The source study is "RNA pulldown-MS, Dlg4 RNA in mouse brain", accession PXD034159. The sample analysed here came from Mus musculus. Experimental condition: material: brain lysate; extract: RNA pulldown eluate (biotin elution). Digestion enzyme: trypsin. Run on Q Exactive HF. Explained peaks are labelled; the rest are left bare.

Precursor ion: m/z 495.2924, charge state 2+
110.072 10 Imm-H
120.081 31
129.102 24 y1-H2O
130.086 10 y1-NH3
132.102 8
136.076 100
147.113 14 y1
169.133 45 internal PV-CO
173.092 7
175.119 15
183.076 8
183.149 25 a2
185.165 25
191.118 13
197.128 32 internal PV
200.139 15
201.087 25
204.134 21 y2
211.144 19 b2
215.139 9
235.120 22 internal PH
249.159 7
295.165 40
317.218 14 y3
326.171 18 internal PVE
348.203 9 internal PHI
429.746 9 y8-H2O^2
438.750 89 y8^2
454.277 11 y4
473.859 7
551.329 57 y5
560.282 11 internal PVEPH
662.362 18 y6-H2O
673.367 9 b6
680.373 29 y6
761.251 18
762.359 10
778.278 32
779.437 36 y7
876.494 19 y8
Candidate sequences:
* LPVEPHIGK	tentative, 50%
* LPVEPHLGK	tentative, 50%
These differ only by I and L, which have the same mass.
Observed mass: 988.570 Da